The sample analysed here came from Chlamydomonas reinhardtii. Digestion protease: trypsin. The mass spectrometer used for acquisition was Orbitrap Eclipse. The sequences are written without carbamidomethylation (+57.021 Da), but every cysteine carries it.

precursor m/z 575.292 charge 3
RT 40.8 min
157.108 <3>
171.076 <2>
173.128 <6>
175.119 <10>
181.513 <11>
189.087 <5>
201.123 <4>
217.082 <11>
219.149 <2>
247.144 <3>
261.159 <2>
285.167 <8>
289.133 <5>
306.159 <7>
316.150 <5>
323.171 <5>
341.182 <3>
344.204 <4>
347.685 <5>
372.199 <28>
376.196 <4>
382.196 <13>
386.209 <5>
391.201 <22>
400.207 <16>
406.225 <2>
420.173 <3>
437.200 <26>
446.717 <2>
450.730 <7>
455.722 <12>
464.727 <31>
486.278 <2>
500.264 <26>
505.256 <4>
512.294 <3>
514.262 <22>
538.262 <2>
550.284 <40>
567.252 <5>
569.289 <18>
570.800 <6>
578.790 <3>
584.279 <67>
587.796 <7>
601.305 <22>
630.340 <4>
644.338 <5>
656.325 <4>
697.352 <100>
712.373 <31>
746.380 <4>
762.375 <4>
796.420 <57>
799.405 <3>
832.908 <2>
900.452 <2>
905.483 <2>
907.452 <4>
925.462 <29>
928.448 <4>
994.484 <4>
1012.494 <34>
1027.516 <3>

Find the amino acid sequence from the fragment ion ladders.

The precursor has m/z 575.292 and charge 3+, which gives a neutral mass of 1722.854 Da.

y ions in order from the C-terminus, measured from water plus a proton (19.018):
y1 175.119: +156.101 = R
y2 306.159: +131.040 = M
y3 437.200: +131.041 = M
y4 550.284: +113.084 = L/I
y5 697.352: +147.068 = F
y6 796.420: +99.068 = V
y7 925.462: +129.042 = E
y8 1012.494: +87.032 = S
Intact peptide (MH+) less the final y ion: 711.37 = a gap of unknown composition

b series read N-terminus first; origin at a proton (1.007):
b2 285.167: +284.160 = a gap, perhaps Q + R
b3 372.199: +87.032 = S
b5 584.279: +212.080 = a gap, perhaps D + P
b6 712.373: +128.094 = K
b7 799.405: +87.032 = S
b8 928.448: +129.043 = E
b9 1027.516: +99.068 = V

The steps fix [284.160 Da]S[212.080 Da]KSEVFLMMR, where a mass stands for residues that they leave open. Any L could be I.

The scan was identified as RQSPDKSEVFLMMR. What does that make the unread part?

284.160: RQ, 284.160 by calculation
212.080: PD, 212.080 by calculation
Whole peptide: calculated 1722.855 Da, measured 1722.854.

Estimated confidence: 0.99
Ion assignments: 157.108 y1-H2O, 175.119 y1, 189.087 int(SE-CO), 217.082 int(SE), 219.149 int(VF-CO), 247.144 int(VF), 261.159 int(FL), 285.167 b2, 289.133 y2-NH3, 306.159 y2, 316.150 int(SEV), 341.182 int(PDK), 344.204 a3, 347.685 b6-H2O++, 372.199 b3, 391.201 b7-H2O++, 400.207 b7++, 420.173 y3-NH3, 437.200 y3, 455.722 b8-H2O++, 464.727 b8++, 505.256 b9-H2O++, 514.262 b9++, 550.284 y4, 567.252 b5-NH3, 569.289 precursor-H2O+++, 570.800 y9++, 578.790 b10-H2O++, 584.279 b5, 587.796 b10++, 644.338 b11++, 656.325 int(PDKSEV), 697.352 y5, 712.373 b6, 796.420 y6, 799.405 b7, 900.452 a8, 907.452 y7-H2O, 925.462 y7, 928.448 b8, 994.484 y8-H2O, 1012.494 y8, 1027.516 b9